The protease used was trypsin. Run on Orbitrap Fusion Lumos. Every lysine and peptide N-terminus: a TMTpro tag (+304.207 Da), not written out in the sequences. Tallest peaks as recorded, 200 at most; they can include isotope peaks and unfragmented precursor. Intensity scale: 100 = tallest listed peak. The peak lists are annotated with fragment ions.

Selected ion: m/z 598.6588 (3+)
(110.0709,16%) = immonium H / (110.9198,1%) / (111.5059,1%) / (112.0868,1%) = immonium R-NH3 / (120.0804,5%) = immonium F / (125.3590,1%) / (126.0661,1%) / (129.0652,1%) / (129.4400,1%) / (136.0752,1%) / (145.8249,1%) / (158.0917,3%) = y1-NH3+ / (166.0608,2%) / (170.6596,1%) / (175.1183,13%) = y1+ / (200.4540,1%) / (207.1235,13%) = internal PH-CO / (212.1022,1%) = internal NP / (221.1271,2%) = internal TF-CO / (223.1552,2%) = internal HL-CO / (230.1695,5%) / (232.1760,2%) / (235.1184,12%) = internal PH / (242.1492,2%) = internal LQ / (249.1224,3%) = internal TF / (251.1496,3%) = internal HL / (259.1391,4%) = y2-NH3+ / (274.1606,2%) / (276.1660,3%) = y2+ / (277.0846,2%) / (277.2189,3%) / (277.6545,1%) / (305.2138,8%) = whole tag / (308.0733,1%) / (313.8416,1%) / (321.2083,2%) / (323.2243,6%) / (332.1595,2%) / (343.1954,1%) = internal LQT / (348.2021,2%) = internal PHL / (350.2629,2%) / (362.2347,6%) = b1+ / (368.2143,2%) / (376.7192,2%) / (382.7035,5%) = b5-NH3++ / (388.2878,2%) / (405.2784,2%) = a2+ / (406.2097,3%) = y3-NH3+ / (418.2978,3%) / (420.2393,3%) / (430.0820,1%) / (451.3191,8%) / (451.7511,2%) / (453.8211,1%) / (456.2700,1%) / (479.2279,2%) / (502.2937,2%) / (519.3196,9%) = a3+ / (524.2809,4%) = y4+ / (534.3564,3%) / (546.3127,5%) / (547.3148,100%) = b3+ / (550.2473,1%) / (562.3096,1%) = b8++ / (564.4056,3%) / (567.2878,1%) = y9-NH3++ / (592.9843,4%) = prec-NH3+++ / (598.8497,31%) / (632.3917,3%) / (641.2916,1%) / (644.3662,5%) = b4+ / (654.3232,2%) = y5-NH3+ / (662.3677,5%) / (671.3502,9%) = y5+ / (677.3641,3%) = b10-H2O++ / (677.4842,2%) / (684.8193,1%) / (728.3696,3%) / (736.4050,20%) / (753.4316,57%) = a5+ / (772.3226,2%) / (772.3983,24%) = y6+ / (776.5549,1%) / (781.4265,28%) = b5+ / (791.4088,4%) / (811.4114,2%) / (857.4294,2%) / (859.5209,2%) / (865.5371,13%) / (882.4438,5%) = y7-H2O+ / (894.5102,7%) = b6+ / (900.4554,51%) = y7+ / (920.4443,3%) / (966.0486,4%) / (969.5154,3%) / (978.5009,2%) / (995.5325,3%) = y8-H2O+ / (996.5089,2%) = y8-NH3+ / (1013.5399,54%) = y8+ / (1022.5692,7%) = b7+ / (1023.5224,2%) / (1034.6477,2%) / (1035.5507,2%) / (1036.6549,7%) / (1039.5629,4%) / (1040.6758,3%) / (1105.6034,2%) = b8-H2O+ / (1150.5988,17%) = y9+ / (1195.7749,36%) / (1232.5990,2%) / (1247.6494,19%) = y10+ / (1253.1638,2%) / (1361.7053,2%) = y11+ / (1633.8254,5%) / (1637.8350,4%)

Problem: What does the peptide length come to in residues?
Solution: It has 13 residues.

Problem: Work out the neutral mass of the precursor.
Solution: That works out to 1792.955 Da: (m/z − 1.00728) × 3.

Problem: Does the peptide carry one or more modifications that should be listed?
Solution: No modifications to list.

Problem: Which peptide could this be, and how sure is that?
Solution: GANPHLQTFTFTR
How sure: firm, 99%
Alternatives: nothing close

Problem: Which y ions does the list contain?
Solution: y1, y2, y4, y5, y6, y7, y8, y9, y10 and y11.

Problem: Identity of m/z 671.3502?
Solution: The signal at m/z 671.3502 corresponds to y5+, namely the last 5 residues (FTFTR), charge 1+.

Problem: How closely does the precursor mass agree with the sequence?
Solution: We calculate m/z 598.6588, so the error is 0.0 ppm.

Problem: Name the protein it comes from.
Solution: Extended synaptotagmin-1 (Esyt1, Q3U7R1), residues 161 to 173.